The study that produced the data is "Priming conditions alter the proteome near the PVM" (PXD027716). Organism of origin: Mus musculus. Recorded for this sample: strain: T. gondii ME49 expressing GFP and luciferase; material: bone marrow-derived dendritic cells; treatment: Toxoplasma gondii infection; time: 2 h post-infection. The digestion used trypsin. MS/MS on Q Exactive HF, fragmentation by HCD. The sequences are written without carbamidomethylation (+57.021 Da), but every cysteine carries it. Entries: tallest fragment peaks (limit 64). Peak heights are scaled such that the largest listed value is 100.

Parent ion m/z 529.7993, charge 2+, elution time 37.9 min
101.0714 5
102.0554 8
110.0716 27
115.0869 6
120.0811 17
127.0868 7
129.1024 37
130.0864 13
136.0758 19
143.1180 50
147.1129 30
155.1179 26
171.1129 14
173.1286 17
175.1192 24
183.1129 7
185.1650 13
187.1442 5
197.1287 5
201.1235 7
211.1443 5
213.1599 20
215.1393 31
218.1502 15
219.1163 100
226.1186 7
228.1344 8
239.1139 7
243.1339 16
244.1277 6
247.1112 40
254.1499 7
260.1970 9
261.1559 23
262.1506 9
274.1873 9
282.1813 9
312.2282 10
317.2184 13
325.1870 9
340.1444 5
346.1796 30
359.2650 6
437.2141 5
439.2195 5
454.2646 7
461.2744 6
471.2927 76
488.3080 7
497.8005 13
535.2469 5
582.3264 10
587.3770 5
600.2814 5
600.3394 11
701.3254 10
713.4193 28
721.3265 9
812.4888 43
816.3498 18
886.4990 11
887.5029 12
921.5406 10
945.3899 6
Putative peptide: M[Oxidation]VVLEPLNK
Chance of being right: 0.99
PTMs: oxidation on M1
Molecular formula: C47H83N11O14S
Monoisotopic mass: 1057.5842 Da
Precursor error: -0.1 ppm
Share of listed intensity explained: 58%
Bonds covered: 6 of 8
Source protein: Transient receptor potential cation channel subfamily V member 2 (Trpv2, Q9WTR1)
Organism: Mus musculus
Residues the ladder does not order: M1-V2, P6-L7
Peak identities:
- y1, 147.1129
- y2, 261.1559
- y4, 471.2927
- y5, 600.3394
- y6, 713.4193
- y7, 812.4888
- b2, 247.1112
- b3, 346.1796
- y1-H2O, 129.1024
- y1-NH3, 130.0864
- y2-NH3, 244.1277
- y4-NH3, 454.2646
- y5-H2O, 582.3264
- b2-CH4SO, 183.1129
- b3-CH4SO, 282.1813
- a2, 219.1163
- p-CH4SO 2+, 497.8005
- int. VL-CO, 185.1650
- int. PL, 211.1443
- int. VL, 213.1599
- int. LE-CO, 215.1393
- int. LN, 228.1344
- int. LE, 243.1339
- int. VVL, 312.2282
- int. PLN, 325.1870
- E immonium, 102.0554